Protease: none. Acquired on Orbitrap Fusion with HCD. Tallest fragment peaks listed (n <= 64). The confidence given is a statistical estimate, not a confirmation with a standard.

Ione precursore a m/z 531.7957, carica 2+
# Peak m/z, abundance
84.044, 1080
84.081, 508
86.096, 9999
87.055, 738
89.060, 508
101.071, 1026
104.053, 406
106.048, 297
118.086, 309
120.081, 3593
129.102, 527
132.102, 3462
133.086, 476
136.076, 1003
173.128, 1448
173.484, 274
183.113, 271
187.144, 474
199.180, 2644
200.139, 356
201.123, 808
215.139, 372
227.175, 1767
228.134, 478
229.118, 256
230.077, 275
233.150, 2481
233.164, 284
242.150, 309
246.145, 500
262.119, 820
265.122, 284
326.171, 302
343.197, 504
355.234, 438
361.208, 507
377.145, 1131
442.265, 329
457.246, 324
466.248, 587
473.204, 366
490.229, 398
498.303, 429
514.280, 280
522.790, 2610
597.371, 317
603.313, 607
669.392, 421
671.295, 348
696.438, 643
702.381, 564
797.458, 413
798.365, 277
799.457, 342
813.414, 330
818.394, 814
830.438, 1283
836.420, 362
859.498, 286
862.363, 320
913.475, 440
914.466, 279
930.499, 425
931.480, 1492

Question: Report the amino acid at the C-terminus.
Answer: L/I = leucine or isoleucine.

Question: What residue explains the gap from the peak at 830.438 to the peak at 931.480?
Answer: They sit 101.042 apart, and that matches threonine (T) (residue mass 101.048).

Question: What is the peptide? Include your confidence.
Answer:
1) LLFNDVQTL: 0.99

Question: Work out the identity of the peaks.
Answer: 86.10 = imm(L/I), 120.08 = imm(F), 132.10 = y1, 199.18 = a2, 522.79 = precursor-18^2, 233.15 = y2, 227.18 = b2, 931.48 = b8, 830.44 = b7, 377.15 = internal-FND, 84.04 = imm(Q-17), 101.07 = imm(Q), 262.12 = internal-FN, 87.06 = imm(N), 603.31 = b5, 702.38 = b6, 361.21 = y3, 343.20 = y3-18, 228.13 = internal-VQ, 913.48 = b8-18, 490.23 = internal-LFND, 215.14 = y2-18, 836.42 = y7, 200.14 = internal-VQ-28, 813.41 = b7-17, 442.27 = y4-18, 914.47 = b8-17, 230.08 = internal-ND